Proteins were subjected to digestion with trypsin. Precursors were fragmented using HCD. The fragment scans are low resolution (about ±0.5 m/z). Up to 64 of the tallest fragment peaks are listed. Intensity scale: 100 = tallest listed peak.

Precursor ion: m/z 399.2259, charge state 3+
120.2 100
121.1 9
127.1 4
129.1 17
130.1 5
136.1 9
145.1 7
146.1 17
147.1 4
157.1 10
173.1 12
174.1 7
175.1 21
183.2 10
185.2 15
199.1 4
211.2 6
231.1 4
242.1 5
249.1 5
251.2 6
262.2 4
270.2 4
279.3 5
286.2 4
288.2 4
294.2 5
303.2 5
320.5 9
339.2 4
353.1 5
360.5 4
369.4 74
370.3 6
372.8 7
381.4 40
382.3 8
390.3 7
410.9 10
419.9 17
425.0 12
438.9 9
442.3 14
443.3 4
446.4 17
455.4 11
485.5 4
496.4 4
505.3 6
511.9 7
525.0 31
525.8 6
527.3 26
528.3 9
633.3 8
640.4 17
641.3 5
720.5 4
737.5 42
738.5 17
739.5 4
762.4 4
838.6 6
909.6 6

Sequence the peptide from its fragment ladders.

The precursor sits at m/z 399.2259 with charge 3+, so the neutral mass is 1194.656 Da.

y ions in order from the C-terminus, measured from water plus a proton (19.018):
y1 175.1: +156.1 = R
y2 262.2: +87.1 = S
y4 527.3: +265.1 = a gap that could be H + K/Q
y5 640.4: +113.1 = L/I
y6 737.5: +97.1 = P
y7 838.6: +101.1 = T
y8 909.6: +71.0 = A
Spacing between the final y ion and MH+: 286.1 = a gap that this step does not resolve

These singly charged ions give only part of the sequence: <286.1>ATPL<265.1>SR. Read L as L or I.

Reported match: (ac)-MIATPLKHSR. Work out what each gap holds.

(ac)-MI accounts for the 286.1 gap (calc. 286.135).
KH accounts for the 265.1 gap (calc. 265.154).
Whole peptide: calculated 1194.654 Da, measured 1194.656.

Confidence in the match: 99%
Assignments: 146.1 a1, 157.1 y1-H2O, 175.1 y1, 262.2 y2, 369.4 y6++, 410.9 y7-H2O++, 419.9 y7++, 446.4 y8-H2O++, 455.4 y8++, 527.3 y4, 528.3 y4 M+1, 640.4 y5, 641.3 y5 M+1, 737.5 y6, 738.5 y6 M+1, 838.6 y7, 909.6 y8